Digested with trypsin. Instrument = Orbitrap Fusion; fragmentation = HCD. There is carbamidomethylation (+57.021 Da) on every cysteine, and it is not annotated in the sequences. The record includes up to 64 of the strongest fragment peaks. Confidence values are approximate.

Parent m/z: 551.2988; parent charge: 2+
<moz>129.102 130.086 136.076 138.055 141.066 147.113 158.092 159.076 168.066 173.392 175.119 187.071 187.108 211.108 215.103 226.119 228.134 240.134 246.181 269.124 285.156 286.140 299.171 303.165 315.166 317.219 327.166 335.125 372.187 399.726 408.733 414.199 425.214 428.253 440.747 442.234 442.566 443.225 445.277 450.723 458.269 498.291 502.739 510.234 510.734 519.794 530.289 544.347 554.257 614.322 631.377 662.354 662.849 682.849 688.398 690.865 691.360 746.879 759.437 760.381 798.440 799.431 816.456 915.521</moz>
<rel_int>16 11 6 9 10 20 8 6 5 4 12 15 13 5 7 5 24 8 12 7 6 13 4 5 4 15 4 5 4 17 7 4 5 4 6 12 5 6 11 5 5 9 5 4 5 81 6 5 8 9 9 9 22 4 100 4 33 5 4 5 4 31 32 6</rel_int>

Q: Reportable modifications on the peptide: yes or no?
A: No modification to report.

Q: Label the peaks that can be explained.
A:
mz,ion
147.113,y1 +K
246.181,y2 +V
317.219,y3 +A
445.277,y4 +Q
544.347,y5 +V
631.377,y6 +S
688.398,y7 +G
816.456,y8 +Q
408.733,y8++
915.521,y9 +V
458.269,y9++
187.071,b2 +AD
286.140,b3 +V
414.199,b4 +Q
129.102,y1-H2O
130.086,y1-NH3
428.253,y4-NH3
798.440,y8-H2O
799.431,y8-NH3
399.726,y8-H2O++
159.076,a2
187.108,int(SV)
215.103,int(DV)
228.134,int(VQ)
285.156,int(VQG)
299.171,int(VQA)
315.166,int(SVQ)
372.187,int(VQGS)

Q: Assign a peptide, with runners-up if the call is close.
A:
* ADVQGSVQAVK, 0.99